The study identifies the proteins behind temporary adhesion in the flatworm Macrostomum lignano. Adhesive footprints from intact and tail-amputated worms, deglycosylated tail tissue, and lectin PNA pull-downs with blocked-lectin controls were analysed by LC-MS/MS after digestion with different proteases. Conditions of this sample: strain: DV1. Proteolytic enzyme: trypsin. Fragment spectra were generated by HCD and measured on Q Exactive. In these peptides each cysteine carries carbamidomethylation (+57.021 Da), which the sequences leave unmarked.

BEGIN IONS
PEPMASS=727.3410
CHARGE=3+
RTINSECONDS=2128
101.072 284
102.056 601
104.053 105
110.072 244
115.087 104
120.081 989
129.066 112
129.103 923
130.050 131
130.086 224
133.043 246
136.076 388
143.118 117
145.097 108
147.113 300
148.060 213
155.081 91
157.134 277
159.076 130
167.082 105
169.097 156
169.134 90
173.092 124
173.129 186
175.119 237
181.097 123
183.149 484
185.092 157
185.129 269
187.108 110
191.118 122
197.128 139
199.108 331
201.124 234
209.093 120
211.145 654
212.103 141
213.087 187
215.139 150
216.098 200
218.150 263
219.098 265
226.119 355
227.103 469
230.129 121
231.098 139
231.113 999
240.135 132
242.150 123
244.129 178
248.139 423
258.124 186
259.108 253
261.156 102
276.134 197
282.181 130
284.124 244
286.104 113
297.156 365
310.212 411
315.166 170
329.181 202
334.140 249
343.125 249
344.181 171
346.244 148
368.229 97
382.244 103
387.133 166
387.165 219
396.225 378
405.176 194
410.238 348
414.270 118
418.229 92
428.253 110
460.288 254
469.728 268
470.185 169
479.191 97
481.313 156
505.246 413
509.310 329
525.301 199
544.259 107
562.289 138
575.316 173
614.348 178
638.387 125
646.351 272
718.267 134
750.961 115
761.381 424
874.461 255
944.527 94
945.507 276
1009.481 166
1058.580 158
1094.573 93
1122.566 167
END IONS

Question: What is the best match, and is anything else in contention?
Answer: QFEPECTTELALDADNKAK - 99%

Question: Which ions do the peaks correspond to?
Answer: 101.072 a1; 102.056 imm E; 120.081 imm F; 129.103 y1-H2O; 130.086 y1-NH3; 133.043 imm C(cam); 147.113 y1; 201.124 y2-NH3; 218.150 y2; 248.139 a2; 258.124 b2-H2O; 259.108 b2-NH3; 276.134 b2; 315.166 y6-NH3^2; 344.181 int(TEL); 346.244 y3; 387.133 int(PEC); 387.165 b3-H2O; 405.176 b3; 460.288 y4; 575.316 y5; 646.351 y6; 718.267 int(PECTTE); 761.381 y7; 874.461 y8; 945.507 y9; 1058.580 y10